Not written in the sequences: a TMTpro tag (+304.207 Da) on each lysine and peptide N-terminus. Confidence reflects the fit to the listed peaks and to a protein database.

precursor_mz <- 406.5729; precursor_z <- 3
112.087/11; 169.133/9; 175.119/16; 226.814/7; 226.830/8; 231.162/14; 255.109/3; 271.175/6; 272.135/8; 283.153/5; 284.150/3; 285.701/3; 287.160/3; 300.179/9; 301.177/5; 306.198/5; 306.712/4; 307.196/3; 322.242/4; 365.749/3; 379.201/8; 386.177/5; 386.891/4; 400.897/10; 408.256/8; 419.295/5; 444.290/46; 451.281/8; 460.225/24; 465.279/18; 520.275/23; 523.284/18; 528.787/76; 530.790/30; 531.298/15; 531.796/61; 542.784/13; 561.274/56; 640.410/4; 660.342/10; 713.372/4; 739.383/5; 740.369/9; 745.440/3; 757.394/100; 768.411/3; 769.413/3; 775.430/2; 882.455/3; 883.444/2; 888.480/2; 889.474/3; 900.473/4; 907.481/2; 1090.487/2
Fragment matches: 175.119 y1 +R, 460.225 y4 +GNN, 561.274 y5 +T, 660.342 y6 +V, 757.394 y7 +P, 379.201 y7++, 231.162 b1++ +R, 408.256 b5++, 465.279 b6++ +N, 272.135 y2-NH3, 386.177 y3-NH3, 739.383 y7-H2O, 740.369 y7-NH3, 271.175 b2-NH3++, 640.410 b3-NH3, 400.897 prec-NH3+++, 112.087 immonium R-NH3
Suggested sequence: RPVTGNNR, near certain
PTMs: only the fixed ones
Chemical formula: C44[13C]7H89N17[15N]2O15
Theoretical neutral mass: 1216.6961 Da
Precursor mass error: +0.6 ppm
Bond coverage: 7 of 7
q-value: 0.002

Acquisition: Protease used: trypsin. Run on Orbitrap Fusion Lumos.